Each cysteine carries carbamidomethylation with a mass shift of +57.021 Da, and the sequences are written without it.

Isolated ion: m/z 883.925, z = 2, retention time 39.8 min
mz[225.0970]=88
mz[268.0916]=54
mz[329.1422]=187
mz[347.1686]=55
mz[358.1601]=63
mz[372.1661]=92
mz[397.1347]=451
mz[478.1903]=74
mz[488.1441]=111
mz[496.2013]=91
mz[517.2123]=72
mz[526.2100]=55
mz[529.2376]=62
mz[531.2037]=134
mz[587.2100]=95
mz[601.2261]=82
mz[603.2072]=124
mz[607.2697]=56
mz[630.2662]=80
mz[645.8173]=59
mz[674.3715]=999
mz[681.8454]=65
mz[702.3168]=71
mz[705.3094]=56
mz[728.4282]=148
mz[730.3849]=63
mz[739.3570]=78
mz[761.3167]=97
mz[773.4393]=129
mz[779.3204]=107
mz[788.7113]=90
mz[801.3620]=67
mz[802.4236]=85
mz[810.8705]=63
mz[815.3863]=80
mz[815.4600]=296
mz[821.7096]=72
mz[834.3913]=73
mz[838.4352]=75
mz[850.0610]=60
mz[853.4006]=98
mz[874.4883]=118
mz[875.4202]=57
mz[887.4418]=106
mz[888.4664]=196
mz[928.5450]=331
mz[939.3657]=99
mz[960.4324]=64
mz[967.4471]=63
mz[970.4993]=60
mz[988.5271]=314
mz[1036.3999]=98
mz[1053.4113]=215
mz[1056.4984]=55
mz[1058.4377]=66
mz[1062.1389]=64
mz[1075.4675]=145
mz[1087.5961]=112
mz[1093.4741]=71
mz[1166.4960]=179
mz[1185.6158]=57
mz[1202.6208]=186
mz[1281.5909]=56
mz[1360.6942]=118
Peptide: GDSFGTDVNTVPSTIEK
Certainty: 90%
PTMs: none; Calculated mass: 1765.8370 Da; Matched intensity: 34%; Residues the ladder does not order: G1-F4, G5-T6, P12-K17
Assigned peaks: 329.14 [internal-DVN], 674.37 [y6], 761.32 [b8-H2O], 773.44 [y7], 779.32 [b8], 874.49 [y8], 875.42 [p-NH3^2], 988.53 [y9], 1075.47 [b11-H2O], 1087.60 [y10], 1093.47 [b11], 1202.62 [y11], 1360.69 [y13]

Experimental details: The sample is from Arabidopsis thaliana. Sample conditions: extract: IgG bead affinity purification, in-gel tryptic digest. Peptides were generated by digestion with trypsin. The instrument used was maXis.